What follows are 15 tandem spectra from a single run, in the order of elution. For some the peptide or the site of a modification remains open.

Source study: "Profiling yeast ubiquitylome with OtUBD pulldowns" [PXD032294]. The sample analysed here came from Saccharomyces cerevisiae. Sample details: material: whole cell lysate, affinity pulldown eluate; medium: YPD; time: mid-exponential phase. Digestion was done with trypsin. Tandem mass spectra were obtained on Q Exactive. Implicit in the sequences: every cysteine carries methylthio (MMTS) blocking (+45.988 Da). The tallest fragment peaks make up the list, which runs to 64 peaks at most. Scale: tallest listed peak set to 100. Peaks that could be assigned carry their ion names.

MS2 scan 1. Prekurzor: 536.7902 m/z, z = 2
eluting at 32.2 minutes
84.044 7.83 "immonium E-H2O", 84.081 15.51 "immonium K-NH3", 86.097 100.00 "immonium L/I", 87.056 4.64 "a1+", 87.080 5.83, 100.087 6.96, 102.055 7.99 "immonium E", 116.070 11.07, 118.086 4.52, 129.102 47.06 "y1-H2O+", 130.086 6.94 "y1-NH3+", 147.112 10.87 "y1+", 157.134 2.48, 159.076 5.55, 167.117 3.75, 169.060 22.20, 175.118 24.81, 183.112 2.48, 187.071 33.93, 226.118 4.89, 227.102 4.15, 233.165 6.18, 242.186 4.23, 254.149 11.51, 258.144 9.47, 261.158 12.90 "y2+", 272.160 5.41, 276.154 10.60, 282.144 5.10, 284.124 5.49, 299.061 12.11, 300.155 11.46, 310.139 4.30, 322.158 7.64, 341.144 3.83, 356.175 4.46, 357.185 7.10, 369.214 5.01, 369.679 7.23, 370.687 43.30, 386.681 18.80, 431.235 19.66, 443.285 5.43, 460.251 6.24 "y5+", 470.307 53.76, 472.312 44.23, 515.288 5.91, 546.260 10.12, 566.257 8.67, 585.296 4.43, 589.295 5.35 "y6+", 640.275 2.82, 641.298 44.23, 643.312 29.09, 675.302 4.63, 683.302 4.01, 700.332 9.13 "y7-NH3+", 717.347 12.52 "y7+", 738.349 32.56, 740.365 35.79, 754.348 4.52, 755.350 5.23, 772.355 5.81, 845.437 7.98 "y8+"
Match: (+43.01)-ALKQEGAANK - 70%

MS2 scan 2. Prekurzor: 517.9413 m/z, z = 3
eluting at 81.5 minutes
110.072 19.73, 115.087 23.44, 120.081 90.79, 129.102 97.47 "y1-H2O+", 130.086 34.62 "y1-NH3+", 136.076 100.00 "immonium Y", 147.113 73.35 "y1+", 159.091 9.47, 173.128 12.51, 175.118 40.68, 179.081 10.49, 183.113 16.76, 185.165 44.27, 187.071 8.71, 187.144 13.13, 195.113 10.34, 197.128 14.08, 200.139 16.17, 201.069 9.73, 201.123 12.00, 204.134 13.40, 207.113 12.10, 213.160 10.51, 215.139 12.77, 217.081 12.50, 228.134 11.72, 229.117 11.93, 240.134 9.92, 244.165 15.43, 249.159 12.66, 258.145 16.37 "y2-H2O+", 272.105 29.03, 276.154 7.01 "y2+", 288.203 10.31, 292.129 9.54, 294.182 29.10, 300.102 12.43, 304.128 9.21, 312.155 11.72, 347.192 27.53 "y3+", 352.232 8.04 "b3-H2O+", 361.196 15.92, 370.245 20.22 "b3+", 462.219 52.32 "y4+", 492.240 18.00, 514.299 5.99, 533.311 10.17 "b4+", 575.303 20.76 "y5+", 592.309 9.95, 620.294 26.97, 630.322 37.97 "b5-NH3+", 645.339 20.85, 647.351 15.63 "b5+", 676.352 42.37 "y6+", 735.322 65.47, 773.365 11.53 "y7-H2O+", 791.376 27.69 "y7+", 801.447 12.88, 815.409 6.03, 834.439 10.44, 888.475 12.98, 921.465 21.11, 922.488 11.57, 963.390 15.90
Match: KIQYNLDTIDAEK with an M+1 precursor - 99%
Chemical formula: C68H111N17O24; Protein match: Nucleoporin NUP133 (NUP133, P36161); Position in protein: 946-958

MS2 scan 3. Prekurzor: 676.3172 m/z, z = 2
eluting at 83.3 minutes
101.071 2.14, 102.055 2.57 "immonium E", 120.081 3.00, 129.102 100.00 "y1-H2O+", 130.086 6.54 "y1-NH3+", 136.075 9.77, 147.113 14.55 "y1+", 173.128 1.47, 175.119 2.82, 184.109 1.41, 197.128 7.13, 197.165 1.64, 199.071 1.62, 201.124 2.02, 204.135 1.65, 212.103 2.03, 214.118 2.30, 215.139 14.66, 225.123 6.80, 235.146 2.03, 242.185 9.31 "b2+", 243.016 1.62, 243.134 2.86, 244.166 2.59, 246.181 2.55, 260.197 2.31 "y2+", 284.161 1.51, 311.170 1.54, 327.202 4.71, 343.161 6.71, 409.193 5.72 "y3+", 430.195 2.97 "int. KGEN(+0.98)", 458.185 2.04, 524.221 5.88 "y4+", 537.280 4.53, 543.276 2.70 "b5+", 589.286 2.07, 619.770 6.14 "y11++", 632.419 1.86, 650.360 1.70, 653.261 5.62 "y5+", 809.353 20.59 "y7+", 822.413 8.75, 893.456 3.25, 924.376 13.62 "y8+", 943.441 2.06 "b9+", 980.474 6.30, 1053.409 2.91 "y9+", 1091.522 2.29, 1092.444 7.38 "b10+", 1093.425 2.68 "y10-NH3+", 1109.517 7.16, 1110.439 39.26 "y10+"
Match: LKGEN(+0.98)GVEDCLK - 99%
Chemical formula: C55H94N14O21S2; Protein match: Isoleucine--tRNA ligase, cytoplasmic (ILS1, P09436); Position in protein: 742-753

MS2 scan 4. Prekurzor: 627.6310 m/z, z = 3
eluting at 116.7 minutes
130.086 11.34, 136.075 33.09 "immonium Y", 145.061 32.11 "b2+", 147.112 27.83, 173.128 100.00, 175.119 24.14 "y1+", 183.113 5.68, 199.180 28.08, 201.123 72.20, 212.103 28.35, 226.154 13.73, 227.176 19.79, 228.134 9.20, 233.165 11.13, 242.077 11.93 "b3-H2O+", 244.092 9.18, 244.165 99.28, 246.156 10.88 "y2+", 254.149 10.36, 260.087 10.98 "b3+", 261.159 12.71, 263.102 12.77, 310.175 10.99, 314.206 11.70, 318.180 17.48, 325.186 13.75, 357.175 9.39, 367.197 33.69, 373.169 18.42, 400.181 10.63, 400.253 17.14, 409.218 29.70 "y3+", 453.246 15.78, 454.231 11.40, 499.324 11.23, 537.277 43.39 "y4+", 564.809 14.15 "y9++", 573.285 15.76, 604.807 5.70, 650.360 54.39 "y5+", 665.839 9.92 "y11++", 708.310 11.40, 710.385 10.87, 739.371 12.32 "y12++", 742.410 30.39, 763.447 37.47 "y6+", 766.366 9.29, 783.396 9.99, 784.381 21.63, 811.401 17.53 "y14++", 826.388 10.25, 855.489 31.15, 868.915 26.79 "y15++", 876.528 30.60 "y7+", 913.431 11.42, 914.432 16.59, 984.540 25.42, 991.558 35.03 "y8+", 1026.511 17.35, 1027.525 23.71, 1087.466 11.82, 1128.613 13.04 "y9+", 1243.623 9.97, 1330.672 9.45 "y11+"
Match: GSN(+0.98)GSFSDHDLLLQYAR - 90%
Chemical formula: C81H121N23O29; Protein match: Uncharacterized protein TRE1 (TRE1, Q08919); Position in protein: 137-153

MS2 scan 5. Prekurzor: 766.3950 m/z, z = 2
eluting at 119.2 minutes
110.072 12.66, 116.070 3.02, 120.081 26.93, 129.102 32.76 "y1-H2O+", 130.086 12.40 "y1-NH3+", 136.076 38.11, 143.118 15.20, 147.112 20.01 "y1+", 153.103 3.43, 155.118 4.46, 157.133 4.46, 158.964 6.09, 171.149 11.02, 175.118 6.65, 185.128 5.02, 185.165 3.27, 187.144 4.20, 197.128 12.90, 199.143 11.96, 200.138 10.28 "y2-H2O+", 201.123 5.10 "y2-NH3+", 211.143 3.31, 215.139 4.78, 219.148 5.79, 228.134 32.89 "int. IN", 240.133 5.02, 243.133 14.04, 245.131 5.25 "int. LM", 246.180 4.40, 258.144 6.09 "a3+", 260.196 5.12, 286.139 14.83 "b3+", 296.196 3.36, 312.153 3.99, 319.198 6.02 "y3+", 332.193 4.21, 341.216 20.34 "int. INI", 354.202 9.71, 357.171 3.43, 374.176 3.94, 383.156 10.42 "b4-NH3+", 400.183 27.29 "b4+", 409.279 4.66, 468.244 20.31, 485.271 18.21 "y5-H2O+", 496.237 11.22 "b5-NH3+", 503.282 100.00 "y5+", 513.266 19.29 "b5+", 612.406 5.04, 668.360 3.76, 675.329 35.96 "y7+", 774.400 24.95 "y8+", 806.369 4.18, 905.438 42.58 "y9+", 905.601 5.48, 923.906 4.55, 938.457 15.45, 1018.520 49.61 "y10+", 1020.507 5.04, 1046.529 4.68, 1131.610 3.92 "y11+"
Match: GDINILMVGDPSTAK with an M+1 precursor - 99%
Chemical formula: C65H111N17O23S; Protein match: DNA replication licensing factor MCM3 (MCM3, P24279); Position in protein: 401-415

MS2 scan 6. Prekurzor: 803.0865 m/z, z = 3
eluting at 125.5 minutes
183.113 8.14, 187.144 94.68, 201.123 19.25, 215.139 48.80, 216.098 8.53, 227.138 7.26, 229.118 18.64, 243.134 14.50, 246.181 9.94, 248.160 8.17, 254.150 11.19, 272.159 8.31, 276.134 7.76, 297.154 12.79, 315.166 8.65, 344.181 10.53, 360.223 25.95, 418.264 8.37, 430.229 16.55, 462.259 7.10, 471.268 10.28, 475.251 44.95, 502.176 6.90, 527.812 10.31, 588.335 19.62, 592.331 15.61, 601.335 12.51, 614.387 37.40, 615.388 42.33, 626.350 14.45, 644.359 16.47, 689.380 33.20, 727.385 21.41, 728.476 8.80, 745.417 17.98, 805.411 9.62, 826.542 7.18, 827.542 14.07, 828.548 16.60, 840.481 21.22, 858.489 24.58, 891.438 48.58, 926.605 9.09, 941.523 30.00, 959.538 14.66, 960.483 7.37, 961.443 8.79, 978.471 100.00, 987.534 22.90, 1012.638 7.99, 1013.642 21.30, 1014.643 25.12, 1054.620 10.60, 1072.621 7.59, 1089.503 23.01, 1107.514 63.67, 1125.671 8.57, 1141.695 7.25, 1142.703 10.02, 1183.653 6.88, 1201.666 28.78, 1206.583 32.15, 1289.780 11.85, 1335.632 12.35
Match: no peptide assigned

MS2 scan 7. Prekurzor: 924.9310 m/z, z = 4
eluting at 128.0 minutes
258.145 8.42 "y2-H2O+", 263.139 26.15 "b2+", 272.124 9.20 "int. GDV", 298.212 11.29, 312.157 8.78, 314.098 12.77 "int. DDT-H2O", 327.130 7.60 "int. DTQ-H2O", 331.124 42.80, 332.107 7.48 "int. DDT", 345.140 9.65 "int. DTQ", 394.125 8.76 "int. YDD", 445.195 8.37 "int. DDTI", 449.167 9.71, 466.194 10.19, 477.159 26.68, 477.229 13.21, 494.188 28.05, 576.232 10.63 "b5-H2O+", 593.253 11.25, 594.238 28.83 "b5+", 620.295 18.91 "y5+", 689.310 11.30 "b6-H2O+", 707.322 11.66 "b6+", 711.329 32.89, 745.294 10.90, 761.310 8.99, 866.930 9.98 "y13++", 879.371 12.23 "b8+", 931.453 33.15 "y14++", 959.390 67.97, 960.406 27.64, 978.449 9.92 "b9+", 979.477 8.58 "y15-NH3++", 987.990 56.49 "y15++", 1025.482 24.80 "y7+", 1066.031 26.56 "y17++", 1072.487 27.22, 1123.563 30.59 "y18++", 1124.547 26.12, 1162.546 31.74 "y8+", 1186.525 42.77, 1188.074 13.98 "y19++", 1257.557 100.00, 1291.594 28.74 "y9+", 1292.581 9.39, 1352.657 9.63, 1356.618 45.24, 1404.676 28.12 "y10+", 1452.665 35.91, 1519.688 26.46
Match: VYDDTIGDVDTQEDGVIETNIIEHYK(+114.04)SEQEK - 85%
Chemical formula: C157H242N40O63; Protein match: High-affinity methionine permease (MUP1, P50276); Position in protein: 542-572

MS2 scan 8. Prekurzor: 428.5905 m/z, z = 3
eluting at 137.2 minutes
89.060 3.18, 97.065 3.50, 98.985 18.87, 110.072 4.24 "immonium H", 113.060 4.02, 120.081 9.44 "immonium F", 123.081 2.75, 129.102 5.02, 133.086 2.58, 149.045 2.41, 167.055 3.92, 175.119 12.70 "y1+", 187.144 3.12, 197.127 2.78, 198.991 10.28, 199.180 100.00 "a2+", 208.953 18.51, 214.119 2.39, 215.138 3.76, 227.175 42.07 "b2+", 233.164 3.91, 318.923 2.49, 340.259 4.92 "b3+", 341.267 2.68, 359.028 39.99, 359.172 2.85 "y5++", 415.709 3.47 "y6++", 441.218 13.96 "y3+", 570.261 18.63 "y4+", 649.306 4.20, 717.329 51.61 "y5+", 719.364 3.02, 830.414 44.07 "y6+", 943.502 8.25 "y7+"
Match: LLLIIFEHER with an M+1 precursor - 99%
Chemical formula: C61H99N15O15; Protein match: Phosphate system positive regulatory protein PHO81 (PHO81, P17442); Position in protein: 1018-1027

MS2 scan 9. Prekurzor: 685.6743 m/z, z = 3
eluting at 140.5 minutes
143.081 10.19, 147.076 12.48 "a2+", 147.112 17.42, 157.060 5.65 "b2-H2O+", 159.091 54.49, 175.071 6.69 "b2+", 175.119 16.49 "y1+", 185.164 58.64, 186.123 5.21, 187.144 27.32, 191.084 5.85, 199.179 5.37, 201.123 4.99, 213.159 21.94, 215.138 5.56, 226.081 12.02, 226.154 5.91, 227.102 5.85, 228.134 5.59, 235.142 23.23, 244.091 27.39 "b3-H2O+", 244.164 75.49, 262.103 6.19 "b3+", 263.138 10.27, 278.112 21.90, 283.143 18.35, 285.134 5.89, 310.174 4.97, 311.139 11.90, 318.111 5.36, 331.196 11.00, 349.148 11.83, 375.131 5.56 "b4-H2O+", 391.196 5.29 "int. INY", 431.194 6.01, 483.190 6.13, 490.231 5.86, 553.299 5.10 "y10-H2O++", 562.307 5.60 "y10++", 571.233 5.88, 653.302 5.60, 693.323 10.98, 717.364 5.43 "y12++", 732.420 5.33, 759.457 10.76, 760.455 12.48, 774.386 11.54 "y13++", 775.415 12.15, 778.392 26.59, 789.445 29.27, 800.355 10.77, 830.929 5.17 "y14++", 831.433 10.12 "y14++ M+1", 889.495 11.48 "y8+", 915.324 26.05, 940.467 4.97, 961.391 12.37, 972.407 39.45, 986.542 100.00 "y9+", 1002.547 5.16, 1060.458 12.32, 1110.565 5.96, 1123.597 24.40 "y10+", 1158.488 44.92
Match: SSSMINYFHPNLSVGMIR with an M+2 precursor - 99%
Chemical formula: C90H141N25O26S2; Protein match: RNA-binding protein RMD9-like, mitochondrial (YBR238C, P38330); Position in protein: 333-350

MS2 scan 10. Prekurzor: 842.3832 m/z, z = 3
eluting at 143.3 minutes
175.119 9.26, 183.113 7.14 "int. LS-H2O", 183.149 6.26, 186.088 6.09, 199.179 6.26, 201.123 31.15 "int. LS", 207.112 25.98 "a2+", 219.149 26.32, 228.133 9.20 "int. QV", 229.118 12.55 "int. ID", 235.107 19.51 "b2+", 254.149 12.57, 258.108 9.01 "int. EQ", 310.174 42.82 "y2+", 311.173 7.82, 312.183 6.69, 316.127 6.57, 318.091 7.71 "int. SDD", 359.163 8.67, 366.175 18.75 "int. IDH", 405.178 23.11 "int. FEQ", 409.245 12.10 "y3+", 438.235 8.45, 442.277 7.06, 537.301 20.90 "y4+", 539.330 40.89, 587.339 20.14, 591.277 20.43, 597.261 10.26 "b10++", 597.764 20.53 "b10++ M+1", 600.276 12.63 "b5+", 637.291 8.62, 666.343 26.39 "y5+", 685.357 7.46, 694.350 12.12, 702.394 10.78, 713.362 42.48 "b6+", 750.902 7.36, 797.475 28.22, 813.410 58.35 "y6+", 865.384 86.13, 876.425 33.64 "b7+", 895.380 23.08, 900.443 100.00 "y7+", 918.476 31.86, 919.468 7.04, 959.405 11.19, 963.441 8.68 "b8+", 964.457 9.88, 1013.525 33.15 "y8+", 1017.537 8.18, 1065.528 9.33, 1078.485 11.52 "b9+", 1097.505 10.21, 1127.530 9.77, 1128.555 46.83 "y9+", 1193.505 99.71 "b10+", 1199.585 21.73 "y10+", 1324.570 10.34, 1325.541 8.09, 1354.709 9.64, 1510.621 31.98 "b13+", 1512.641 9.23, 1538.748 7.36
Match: YAIDHIYSDDMADLSFEQVYK with an M+2 precursor - 99%
Chemical formula: C114H163N25O38S; Protein match: Cullin-3 (CUL3, P53202); Position in protein: 31-51

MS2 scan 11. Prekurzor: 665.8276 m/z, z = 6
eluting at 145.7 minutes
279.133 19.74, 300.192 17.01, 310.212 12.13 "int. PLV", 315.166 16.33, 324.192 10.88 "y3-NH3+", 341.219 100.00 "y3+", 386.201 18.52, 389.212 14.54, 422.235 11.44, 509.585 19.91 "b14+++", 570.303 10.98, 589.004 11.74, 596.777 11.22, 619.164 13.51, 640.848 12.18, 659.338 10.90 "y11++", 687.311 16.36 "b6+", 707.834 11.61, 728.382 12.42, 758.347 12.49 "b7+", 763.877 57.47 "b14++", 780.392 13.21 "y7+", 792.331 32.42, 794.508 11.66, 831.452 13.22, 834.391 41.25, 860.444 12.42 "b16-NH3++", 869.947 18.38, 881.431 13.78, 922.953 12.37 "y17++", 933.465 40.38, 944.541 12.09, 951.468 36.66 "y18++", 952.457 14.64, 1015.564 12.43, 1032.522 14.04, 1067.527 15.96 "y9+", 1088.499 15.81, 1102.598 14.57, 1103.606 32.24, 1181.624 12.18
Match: HTDSVFAIGHHPNLPLVCTGGGDNLAHLWTSHSQPPK with an M+3 precursor - 90%
Chemical formula: C176H264N52O51S2; Protein match: Ribosome assembly protein SQT1 (SQT1, P35184); Position in protein: 64-100

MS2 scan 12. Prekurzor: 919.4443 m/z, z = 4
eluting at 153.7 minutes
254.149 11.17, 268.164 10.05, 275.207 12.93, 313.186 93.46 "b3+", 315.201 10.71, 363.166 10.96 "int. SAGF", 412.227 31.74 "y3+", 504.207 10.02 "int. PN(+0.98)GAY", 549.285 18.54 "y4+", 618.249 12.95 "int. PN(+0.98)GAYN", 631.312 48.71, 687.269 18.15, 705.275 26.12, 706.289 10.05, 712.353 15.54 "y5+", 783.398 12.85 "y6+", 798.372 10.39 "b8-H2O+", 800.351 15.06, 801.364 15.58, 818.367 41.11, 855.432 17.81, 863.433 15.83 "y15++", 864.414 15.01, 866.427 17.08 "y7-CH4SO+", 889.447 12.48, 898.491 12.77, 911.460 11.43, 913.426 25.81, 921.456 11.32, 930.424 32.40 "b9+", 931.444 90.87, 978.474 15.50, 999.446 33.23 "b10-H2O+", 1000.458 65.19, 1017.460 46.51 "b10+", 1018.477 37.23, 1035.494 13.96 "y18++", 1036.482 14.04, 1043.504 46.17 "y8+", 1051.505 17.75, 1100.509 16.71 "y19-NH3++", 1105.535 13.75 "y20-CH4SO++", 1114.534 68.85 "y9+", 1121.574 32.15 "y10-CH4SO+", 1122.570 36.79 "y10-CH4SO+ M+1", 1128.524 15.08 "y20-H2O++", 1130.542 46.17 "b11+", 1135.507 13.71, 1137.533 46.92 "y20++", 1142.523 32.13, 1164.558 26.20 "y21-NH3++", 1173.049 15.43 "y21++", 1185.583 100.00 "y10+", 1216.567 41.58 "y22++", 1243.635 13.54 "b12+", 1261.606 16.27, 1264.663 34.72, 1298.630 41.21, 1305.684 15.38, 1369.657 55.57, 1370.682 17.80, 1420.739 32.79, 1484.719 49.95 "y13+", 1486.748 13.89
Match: VNVPN(+0.98)GAYNSLISAGFDNDQIDAIAAIM(+15.99)AYHHQK - 85%; alternatively VNVPNGAYN(+0.98)SLISAGFDNDQIDAIAAIM(+15.99)AYHHQK - 5%
Chemical formula: C161H244N44O53S; Protein match: Transcriptional activator of sulfur metabolism MET4 (MET4, P32389); Position in protein: 365-398

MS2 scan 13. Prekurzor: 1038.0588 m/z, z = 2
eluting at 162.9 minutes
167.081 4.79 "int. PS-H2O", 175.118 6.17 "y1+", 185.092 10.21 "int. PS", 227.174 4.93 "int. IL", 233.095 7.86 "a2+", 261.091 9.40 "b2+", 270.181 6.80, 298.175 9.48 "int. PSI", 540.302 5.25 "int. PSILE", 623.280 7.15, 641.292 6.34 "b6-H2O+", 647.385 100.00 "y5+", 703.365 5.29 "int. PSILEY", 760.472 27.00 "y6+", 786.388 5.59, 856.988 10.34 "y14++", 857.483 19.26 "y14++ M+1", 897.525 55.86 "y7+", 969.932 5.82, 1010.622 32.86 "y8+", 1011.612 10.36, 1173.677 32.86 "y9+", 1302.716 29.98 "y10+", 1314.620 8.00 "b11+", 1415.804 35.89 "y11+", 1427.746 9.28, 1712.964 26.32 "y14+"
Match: EMTPSILEYLHIPVIYR with an M+1 precursor - 99%
Chemical formula: C97H152N22O26S; Protein match: Cell membrane protein YLR413W (YLR413W, Q06689); Position in protein: 440-456

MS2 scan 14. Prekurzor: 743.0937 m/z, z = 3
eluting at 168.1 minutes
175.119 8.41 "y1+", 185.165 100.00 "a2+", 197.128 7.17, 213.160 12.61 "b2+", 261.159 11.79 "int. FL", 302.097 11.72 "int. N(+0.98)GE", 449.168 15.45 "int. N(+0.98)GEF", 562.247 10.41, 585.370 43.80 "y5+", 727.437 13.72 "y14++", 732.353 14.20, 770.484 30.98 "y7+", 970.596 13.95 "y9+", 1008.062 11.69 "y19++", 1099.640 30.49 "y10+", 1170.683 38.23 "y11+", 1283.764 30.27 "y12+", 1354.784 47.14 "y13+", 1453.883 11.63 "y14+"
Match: VIN(+0.98)GEFLVALAESIGKPSLIR - 90%
Chemical formula: C102H171N25O30; Protein match: E3 ubiquitin-protein ligase PEP5 (PEP5, P12868); Position in protein: 82-102

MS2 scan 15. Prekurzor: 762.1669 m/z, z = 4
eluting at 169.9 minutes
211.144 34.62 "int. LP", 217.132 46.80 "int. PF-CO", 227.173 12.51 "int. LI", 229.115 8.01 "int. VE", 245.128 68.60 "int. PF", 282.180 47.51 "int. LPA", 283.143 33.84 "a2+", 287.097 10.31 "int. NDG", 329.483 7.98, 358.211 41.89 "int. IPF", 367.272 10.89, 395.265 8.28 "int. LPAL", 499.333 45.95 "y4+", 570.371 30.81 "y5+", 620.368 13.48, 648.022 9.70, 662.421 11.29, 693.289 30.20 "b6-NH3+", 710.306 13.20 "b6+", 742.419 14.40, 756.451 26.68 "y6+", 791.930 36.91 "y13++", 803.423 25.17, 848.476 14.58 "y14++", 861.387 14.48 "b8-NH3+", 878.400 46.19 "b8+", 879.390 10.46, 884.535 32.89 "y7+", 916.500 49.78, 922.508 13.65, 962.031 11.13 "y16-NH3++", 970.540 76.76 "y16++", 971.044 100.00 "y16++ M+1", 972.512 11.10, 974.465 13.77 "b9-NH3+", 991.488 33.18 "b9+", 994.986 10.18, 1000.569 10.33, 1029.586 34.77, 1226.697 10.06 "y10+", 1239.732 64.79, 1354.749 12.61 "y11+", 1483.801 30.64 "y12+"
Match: YFNDGLPALIPFLVEQLNDKWAPVRK with an M+2 precursor - 99%
Chemical formula: C145H219N35O37; Protein match: Importin subunit beta-2 (KAP104, P38217); Position in protein: 455-480